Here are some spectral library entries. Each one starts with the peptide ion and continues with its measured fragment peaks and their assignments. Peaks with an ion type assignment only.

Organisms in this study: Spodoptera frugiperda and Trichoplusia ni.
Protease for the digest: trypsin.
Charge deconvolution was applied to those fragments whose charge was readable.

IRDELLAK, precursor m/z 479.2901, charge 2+
129.102/87.94%[y1-H2O] 130.086/70.17%[y1-NH3] 147.113/84.28%[y1] 200.139/12.60%[y2-H2O] 201.124/6.57%[y2-NH3] 218.150/48.19%[y2] 253.166/10.62%[b2-NH3] 270.193/5.06%[b2]
331.234/6.84%[y3] 358.160/4.58%[internal DEL] 385.219/10.28%[b3] 486.267/6.95%[a4] 497.234/7.56%[b4-NH3] 514.262/53.37%[b4] 599.351/23.79%[a5] 610.318/5.81%[b5-NH3]
627.346/100.00%[b5] 712.435/62.89%[a6] 740.430/76.90%[b6] 783.472/40.33%[a7] 811.467/35.23%[b7] 957.574/57.08%[precursor]
Confidence: very high, 99%